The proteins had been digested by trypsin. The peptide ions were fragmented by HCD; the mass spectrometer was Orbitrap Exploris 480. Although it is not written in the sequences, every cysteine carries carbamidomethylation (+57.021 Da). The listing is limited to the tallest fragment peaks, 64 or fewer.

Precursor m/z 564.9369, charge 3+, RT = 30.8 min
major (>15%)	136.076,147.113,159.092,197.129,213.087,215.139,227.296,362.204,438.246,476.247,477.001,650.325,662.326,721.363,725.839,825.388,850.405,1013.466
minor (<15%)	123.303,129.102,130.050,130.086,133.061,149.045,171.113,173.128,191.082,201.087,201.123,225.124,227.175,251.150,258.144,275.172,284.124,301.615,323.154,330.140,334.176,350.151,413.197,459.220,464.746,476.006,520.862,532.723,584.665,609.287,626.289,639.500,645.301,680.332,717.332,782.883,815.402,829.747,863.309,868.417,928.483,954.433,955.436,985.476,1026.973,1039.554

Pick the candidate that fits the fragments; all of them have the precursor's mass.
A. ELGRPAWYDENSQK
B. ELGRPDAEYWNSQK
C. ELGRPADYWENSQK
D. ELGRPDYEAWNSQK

Chosen: B (ELGRPDAEYWNSQK). Compare the matched b and y ions: 6 for A, 11 for B, 7 for C and 7 for D.

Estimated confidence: high, 99%
Fragment matches: 129.102 is y1-H2O+, 130.086 is y1-NH3+, 136.076 is immonium Y, 147.113 is y1+, 159.092 is immonium W, 171.113 is int LG, 201.087 is int AE, 213.087 is int PD, 215.139 is a2+, 225.124 is b2-H2O+, 258.144 is y2-NH3+, 275.172 is y2+, 284.124 is int PDA, 323.154 is y5-NH3++, 330.140 is int NSQ, 350.151 is int YW, 362.204 is y3+, 413.197 is y6++, 438.246 is b4-H2O+, 459.220 is y4-NH3+, 476.247 is y4+, 609.287 is b10++, 645.301 is y5-NH3+, 650.325 is b6-H2O+, 662.326 is y5+, 717.332 is y12-NH3++, 721.363 is b7-H2O+, 725.839 is y12++, 825.388 is y6+, 850.405 is b8-H2O+, 868.417 is b8+, 954.433 is y7+, 1013.466 is b9-H2O+